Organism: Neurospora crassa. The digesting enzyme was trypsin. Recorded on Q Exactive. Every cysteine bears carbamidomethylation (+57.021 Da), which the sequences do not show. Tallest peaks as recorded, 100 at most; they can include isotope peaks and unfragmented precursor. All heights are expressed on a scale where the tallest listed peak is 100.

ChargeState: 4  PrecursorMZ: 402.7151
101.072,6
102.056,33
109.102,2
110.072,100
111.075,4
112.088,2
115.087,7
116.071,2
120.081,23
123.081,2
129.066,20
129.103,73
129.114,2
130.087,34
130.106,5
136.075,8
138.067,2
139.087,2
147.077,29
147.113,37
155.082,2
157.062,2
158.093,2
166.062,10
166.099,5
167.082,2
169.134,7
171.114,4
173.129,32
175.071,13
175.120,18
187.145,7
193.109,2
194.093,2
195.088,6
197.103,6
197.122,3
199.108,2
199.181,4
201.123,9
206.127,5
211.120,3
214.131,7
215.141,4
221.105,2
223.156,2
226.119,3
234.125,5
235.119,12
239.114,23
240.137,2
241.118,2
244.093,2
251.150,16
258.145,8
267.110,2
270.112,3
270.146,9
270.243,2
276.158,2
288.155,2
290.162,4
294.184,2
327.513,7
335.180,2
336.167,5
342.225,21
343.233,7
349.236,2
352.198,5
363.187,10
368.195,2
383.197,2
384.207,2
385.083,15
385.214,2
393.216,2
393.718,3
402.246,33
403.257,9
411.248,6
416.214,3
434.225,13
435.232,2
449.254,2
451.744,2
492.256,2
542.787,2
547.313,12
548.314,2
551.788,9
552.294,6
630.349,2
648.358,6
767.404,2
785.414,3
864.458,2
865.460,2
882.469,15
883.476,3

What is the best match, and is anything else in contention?
SSSLIHTPHTLASEK
P(correct): 99%
Also possible: none

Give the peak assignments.
- immonium H, 110.072
- y1-H2O, 129.103
- y1, 147.113
- y1-NH3, 130.087
- immonium E, 102.056
- a2, 147.077
- y8, 882.469
- b2, 175.071
- y4, 434.225
- y5, 547.313
- y3, 363.187
- int(SSL-H2O), 270.146
- y10-H2O++, 551.788
- y2-H2O, 258.145
- y6, 648.358
- y10-H2O++ isotope, 552.294
- int(IHT), 352.198
- int(HTP), 336.167
- y1-H2O isotope, 130.106
- immonium H isotope, 111.075
- y7, 785.414
- y4-H2O, 416.214
- y8 isotope, 883.476
- y4 isotope, 435.232
- y8-H2O, 864.458
- b3-H2O, 244.093
- y5 isotope, 548.314
- int(SSL), 288.155
- y2, 276.158
- y6-H2O, 630.349
- y7++, 393.216
- y7-H2O, 767.404
- b2-H2O, 157.062
- y7-H2O++, 384.207
- y9++, 492.256
- y8-H2O isotope, 865.460
- int(IHTP), 449.254

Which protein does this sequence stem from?
5-methyltetrahydropteroyltriglutamate--homocysteine S-methyltransferase (met-8, Q1K5P6), residues 330 to 344.

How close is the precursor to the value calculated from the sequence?
Computed m/z 402.7151, giving -0.1 ppm error.

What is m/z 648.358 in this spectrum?
Peak m/z 648.358 -> y6: the last 6 residues (TLASEK), charge 1+.

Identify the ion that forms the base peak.
m/z 110.072 = immonium H; the immonium ion of histidine.